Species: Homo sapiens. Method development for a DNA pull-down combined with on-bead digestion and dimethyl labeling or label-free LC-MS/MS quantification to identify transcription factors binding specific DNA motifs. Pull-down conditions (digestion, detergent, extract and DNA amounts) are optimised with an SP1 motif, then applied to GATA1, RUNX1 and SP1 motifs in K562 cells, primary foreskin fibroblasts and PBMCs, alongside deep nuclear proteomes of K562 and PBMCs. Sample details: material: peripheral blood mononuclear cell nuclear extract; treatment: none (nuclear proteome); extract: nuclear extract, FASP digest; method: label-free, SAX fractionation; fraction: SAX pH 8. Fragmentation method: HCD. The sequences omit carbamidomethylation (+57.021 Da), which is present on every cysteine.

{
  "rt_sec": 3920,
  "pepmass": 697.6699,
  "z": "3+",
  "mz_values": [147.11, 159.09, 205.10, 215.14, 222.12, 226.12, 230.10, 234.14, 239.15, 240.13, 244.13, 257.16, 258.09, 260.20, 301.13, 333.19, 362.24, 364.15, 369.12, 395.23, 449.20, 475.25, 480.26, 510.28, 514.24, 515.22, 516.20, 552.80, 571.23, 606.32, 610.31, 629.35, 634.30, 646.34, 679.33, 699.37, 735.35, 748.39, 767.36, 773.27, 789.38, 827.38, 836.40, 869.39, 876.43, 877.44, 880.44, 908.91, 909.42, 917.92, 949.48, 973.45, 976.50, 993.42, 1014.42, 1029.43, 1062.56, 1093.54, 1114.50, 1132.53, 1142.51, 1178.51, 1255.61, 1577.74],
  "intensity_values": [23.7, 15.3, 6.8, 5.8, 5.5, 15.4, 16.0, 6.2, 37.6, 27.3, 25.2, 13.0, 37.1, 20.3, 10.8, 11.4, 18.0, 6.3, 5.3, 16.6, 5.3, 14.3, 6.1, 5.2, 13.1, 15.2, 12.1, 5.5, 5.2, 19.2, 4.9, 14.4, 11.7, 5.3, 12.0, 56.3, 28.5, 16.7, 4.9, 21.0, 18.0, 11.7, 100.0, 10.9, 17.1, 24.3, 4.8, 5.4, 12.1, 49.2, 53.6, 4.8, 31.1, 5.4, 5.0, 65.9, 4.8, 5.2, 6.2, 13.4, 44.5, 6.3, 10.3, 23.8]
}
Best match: KQPCPSESDIITEEDKSK, 99%
Precursor error: +2.0 ppm
Share of listed intensity explained: 60%
Backbone bonds with an ion: 11 of 17
Protein's organism: Homo sapiens
Measured neutral mass: 2089.988 Da
Annotated peaks: 147.11 is y1; 215.14 is internal-IT; 226.12 is internal-QP; 230.10 is internal-PC-CO; 234.14 is y2; 239.15 is b2-H2O; 240.13 is b2-NH3; 244.13 is internal-DK; 257.16 is b2; 258.09 is internal-PC; 362.24 is y3; 475.25 is y8++; 514.24 is b4; 515.22 is b9++; 735.35 is y6; 789.38 is y14++; 827.38 is b7; 836.40 is y7; 869.39 is y15++; 908.91 is y16-H2O++; 917.92 is y16++; 949.48 is y8; 1029.43 is b9; 1062.56 is y9; 1142.51 is b10; 1577.74 is y14